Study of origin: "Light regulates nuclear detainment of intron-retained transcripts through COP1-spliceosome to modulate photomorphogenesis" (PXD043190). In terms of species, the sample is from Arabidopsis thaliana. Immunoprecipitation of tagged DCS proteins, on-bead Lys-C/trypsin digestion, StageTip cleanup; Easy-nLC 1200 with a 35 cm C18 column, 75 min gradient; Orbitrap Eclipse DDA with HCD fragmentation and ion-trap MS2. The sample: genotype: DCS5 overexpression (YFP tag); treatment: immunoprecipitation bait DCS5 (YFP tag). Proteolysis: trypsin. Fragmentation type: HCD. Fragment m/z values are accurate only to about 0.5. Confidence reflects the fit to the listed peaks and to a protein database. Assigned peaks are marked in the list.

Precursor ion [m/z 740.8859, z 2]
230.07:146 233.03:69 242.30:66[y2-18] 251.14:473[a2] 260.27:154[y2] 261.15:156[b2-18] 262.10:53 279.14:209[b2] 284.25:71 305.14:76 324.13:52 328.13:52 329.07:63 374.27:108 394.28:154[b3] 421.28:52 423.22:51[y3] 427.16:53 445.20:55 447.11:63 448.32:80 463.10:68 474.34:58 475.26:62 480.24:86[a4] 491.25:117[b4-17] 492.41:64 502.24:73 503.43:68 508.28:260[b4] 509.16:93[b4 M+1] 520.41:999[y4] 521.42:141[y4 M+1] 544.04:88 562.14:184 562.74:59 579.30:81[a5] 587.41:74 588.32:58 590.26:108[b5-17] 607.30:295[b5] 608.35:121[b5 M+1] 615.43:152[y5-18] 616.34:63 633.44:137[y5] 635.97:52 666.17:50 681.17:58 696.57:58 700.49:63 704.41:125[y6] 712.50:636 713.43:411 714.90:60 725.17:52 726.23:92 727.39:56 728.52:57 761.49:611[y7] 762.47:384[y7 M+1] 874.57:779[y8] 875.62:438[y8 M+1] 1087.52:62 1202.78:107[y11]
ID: DYDNVIGALPYLK - very high
Elemental formula: C69H105N15O21; Monoisotopic mass: 1479.7609 Da; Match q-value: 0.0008; Peptide ends: one end was not made by the enzyme; Order not shown by the fragments: D1-Y2, L12-K13